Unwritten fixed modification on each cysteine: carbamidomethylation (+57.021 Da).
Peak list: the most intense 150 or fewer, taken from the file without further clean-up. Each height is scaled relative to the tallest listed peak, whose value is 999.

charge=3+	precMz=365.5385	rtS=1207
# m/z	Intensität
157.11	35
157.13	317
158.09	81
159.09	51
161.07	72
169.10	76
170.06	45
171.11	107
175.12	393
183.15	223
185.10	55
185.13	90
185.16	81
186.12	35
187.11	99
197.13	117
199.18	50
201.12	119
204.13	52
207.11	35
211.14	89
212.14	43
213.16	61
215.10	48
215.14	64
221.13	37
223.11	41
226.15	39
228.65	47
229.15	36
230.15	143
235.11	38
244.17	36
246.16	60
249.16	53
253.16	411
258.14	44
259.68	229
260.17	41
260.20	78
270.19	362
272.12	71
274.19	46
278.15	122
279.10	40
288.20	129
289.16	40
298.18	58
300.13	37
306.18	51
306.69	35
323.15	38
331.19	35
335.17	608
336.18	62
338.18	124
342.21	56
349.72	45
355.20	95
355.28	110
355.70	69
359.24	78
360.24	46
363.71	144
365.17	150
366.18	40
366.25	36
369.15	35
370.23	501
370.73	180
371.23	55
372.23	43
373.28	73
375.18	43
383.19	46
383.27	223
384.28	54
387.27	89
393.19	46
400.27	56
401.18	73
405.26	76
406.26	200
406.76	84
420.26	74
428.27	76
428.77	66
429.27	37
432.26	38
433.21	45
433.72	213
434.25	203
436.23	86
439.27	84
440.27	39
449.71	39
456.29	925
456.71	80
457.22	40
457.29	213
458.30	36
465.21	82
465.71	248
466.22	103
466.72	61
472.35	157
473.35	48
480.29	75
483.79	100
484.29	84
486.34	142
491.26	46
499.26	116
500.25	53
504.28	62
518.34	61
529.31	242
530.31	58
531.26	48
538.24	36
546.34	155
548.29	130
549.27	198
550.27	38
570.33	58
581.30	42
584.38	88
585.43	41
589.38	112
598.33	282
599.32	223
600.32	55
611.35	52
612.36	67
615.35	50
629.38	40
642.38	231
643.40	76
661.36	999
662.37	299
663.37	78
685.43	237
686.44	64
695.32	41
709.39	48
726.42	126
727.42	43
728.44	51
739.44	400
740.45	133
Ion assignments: 253.16: b2-NH3, 270.19: b2, 272.12: internal DVG, 278.15: y2, 331.19: b5^2, 335.17: y3, 336.18: y3 isotope, 355.28: a3, 383.27: b3, 384.28: b3 isotope, 434.25: y4, 491.26: y8^2, 518.34: a4, 531.26: y5-H2O, 546.34: b4, 548.29: internal RIYD, 549.27: y5, 550.27: y5 isotope, 661.36: b5, 662.37: b5 isotope, 663.37: b5 2nd isotope
Interpretation: IRIYDVGMK
ID confidence: very strong, 99%
Next best: none found
Formula: C49H83N13O13S
Theoretical neutral mass: 1093.5954 Da
Precursor error: -1.6 ppm
Share of listed intensity explained: 25%
Bond coverage: 7 of 8
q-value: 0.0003
Observed mass: 1093.594 Da
Order not fixed by the main ion series: M8-K9

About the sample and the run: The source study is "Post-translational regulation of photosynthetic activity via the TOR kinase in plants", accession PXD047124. Organism of origin: Nicotiana benthamiana. The sample: material: leaf; treatment: vehicle (DMSO). Protein cleavage by trypsin. Precursors were fragmented using HCD; instrument: Q Exactive.